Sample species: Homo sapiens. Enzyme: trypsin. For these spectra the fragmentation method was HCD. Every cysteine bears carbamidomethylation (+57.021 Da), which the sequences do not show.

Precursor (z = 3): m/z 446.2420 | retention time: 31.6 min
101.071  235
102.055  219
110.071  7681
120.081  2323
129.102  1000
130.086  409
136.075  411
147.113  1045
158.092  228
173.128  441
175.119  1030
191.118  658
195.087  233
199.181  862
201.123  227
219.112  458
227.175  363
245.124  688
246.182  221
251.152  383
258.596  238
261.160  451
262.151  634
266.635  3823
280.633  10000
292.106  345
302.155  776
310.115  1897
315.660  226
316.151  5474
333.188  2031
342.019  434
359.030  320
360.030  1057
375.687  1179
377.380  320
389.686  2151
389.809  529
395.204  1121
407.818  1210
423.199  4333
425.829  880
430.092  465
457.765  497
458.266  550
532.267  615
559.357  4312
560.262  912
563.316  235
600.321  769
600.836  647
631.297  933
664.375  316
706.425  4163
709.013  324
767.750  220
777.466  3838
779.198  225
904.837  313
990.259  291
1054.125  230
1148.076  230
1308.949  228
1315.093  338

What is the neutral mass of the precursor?
1335.704 Da, which is the difference m/z − 1.00728 multiplied by 3.

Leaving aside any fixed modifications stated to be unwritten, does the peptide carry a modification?
Nope.

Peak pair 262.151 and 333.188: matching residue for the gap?
Gap: 71.037 | Match: alanine (A) | Residue mass: 71.037

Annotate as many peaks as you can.
ion	m/z
y(1) +R	175.12
y(2) +S	262.15
y(3) +A	333.19
y(5) +LL	559.36
y(6) +F	706.43
y(7) +A	777.47
y(8)++ +H	457.77
b(2) +HG	195.09
b(3) +D	310.12
b(4) +L	423.20
b(5) +H	560.26
b(5)++	280.63
b(6) +A	631.30
b(6)++	316.15
b(7)++ +F	389.69
y(1)-NH3	158.09
y(2)-NH3	245.12
b(3)-H2O	292.11
a(4)	395.20
a(5)	532.27
int. AF-CO	191.12
int. LL-CO	199.18
int. AF	219.11
int. LL	227.18
int. LH	251.15
int. FL	261.16
immonium H	110.07
immonium F	120.08
y(8)++ iso1	458.27

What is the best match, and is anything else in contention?
#1 HGDLHAFLLASR (99%)

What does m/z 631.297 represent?
The peak at m/z 631.297 belongs to b(6), i.e. the first 6 residues (HGDLHA), charge 1+.

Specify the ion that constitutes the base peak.
Identity of m/z 280.633: b(5)++ - the first 5 residues (HGDLH), charge 2+.